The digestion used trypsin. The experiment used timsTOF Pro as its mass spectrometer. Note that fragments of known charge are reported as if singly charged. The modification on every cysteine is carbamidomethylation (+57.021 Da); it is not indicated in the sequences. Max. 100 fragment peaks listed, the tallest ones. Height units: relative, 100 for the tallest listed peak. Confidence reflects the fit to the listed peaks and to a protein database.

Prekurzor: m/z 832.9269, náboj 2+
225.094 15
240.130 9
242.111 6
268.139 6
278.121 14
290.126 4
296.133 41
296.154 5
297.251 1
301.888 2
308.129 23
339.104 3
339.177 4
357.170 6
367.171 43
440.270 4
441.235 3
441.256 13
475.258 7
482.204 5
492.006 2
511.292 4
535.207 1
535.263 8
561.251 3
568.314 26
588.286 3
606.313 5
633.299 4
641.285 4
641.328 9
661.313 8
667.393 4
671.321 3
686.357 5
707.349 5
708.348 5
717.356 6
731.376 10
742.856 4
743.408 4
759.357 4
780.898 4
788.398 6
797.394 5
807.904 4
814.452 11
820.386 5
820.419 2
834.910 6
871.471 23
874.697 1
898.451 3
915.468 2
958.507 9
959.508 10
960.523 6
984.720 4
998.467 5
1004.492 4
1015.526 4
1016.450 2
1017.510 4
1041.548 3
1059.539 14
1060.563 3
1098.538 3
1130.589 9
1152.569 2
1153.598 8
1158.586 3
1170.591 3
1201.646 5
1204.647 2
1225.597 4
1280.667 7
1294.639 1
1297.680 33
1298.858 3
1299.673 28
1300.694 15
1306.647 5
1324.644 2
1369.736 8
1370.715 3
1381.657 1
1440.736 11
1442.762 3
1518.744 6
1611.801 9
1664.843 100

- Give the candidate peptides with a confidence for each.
  SHAAPAATSGFVGAVGHK
Probability: 0.99

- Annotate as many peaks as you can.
  b2 225.09, a3 268.14, b3-H2O 278.12, b3 296.13, a4 339.18, b4 367.17, y4 440.27, y5 511.29, b6 535.26, y6 568.31, b7-H2O 588.29, y14-NH3 2+ 641.33, y7 667.39, b8 707.35, y17-NH3 2+ 780.90, y8 814.45, y9 871.47, y10 958.51, y10 M+1 959.51, b11 998.47, y11-H2O 1041.55, y11 1059.54, y12 1130.59, y13 1201.65, b14 1225.60, y14-H2O 1280.67, b15-H2O 1306.65, b15 1324.64, y15 1369.74, y16 1440.74, b17 1518.74, parent 1664.84

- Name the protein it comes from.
  Peroxisomal multifunctional enzyme type 2 (Hsd17b4, P51660), residues 313 to 330.